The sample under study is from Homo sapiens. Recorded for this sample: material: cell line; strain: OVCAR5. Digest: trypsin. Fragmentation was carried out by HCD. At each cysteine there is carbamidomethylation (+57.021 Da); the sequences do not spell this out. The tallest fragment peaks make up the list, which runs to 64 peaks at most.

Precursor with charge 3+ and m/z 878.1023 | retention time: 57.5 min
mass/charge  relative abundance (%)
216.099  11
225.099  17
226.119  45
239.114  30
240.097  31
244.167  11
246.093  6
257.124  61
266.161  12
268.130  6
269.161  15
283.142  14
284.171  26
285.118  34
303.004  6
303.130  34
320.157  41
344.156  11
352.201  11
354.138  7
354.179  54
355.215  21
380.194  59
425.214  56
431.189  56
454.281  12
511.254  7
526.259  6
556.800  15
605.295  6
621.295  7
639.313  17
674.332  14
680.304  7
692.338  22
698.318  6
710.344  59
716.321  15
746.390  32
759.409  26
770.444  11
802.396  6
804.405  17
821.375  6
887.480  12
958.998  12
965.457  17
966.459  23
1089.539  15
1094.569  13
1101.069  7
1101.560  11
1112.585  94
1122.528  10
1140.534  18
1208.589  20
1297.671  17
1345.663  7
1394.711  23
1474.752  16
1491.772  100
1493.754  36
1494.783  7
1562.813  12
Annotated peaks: 284.17 -> y2+, 355.22 -> y3+, 454.28 -> y4+, 759.41 -> y7+, 887.48 -> y8+, 1112.59 -> y10+, 556.80 -> y10++, 1297.67 -> y12+, 1394.71 -> y13+, 1491.77 -> y14+, 746.39 -> y14++, 1562.81 -> y15+, 1101.07 -> y21++, 303.13 -> b3+, 431.19 -> b4+, 716.32 -> b7+, 1140.53 -> b11+, 266.16 -> y2-H2O+, 1094.57 -> y10-H2O+, 1474.75 -> y14-NH3+, 285.12 -> b3-H2O+, 698.32 -> b7-H2O+, 1122.53 -> b11-H2O+, 216.10 -> SQ internal, 226.12 -> QP internal, 257.12 -> QQ internal, 283.14 -> PGQ internal, 344.16 -> SQQ internal, 354.18 -> QQP internal, 380.19 -> PPGQ internal, 425.21 -> PQQA internal, 511.25 -> PSTPQ internal, 639.31 -> PSTPQQ internal
Candidate: SSQQPSTPQQAPPGQPQQGTFVAHK with an M+1 precursor
Conf.: 0.90
PTMs: none | Molecular formula: C113H175N35O38 | Calculated mass: 2630.2837 Da | Bond coverage: 13 of 24